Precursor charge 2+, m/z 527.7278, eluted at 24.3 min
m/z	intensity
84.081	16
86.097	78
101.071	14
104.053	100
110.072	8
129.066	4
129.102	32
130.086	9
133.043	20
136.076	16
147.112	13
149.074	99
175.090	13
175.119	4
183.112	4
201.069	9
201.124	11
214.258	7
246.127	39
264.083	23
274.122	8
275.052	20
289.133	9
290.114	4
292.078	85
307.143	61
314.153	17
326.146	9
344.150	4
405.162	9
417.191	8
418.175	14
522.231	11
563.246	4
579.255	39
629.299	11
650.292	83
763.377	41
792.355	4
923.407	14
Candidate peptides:
  MC(+57.02)IAGSQC(+57.02)K - 99%
Modifications: carbamidomethylation on C2 and carbamidomethylation on C8; Intensity explained: 75%; Cleavages seen: 7 of 8; Protein match: Uncharacterized protein (DPMN_121837, A0A9D4GQT9); Position in protein: 841-849; Organism: Dreissena polymorpha; Measured neutral mass: 1053.441 Da; Order not shown by the fragments: S6-Q7
Peak annotations:
m/z 147.112: y1 +K
m/z 307.143: y2 +C(+57.02)
m/z 522.231: y4 +SQ
m/z 579.255: y5 +G
m/z 650.292: y6 +A
m/z 763.377: y7 +I
m/z 923.407: y8 +C(+57.02)
m/z 292.078: b2 +MC(+57.02)
m/z 405.162: b3 +I
m/z 129.102: y1-H2O
m/z 130.086: y1-NH3
m/z 289.133: y2-H2O
m/z 290.114: y2-NH3
m/z 417.191: y3-H2O
m/z 418.175: y3-NH3
m/z 264.083: a2
m/z 129.066: AG internal
m/z 246.127: C(+57.02)I-CO internal
m/z 274.122: C(+57.02)I internal
m/z 84.081: Imm-K-NH3
m/z 86.097: Imm-L/I
m/z 101.071: Imm-Q
m/z 104.053: Imm-M
m/z 133.043: Imm-C(cam)

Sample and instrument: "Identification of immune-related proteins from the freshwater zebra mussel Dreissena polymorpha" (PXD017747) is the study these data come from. The specimen is from Dreissena polymorpha. For digestion, trypsin was used. The mass spectrometer used for acquisition was Q Exactive HF.